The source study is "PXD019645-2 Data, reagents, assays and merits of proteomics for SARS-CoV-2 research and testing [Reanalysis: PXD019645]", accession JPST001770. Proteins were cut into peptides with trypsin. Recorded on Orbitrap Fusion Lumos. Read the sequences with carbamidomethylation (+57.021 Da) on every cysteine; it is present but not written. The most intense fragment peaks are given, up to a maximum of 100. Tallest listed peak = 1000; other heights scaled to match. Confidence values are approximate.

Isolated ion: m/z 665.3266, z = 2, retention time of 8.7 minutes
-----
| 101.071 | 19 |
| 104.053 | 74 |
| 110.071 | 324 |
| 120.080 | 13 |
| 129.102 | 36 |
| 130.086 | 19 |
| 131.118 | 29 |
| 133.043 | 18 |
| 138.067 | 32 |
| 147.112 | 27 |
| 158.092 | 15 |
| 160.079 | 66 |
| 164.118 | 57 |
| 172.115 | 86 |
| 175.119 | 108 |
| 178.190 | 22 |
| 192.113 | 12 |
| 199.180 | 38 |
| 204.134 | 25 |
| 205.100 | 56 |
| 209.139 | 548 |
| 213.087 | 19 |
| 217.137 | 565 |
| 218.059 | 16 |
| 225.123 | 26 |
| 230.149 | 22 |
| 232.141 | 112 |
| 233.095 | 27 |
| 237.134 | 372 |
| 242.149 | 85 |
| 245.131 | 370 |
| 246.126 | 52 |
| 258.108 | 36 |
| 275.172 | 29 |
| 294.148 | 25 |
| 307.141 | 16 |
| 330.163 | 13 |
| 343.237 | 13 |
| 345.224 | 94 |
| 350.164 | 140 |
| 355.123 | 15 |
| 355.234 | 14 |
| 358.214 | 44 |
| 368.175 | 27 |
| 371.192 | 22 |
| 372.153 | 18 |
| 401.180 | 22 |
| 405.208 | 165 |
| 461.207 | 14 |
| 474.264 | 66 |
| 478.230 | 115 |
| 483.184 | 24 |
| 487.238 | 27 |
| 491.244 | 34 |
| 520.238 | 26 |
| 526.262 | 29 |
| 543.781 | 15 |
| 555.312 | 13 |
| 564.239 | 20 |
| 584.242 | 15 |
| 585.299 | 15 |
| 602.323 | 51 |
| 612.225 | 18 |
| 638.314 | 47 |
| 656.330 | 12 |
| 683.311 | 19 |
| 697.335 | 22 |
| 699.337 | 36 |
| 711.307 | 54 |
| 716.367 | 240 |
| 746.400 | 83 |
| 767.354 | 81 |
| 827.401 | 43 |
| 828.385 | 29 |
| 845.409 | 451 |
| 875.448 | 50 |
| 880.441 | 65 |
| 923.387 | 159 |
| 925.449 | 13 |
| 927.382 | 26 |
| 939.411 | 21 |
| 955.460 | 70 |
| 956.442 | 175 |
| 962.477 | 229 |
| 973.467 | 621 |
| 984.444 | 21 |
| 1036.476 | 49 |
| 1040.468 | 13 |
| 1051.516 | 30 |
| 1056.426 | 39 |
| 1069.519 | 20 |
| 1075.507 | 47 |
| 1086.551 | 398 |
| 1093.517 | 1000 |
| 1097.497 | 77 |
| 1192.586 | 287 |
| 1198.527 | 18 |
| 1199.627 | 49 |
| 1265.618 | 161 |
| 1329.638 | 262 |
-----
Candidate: HVMSELLDTER
Certainty: confident, 99%
Modified residues: none | Elemental formula: C55H92N16O20S | Share of listed intensity explained: 40% | Bond coverage: 9 of 10 | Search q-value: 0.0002
Peak assignments: 104.053 [imm(M)], 110.071 [imm(H)], 158.092 [y1-NH3], 175.119 [y1], 209.139 [a2], 237.134 [b2], 330.163 [internal SEL], 350.164 [b3-H2O], 368.175 [b3], 405.208 [y3], 461.207 [internal MSEL], 520.238 [y4], 697.335 [b6], 746.400 [y6], 875.448 [y7], 925.449 [b8], 962.477 [y8], 1075.507 [y9-H2O], 1093.517 [y9], 1192.586 [y10], 1329.638 [prec]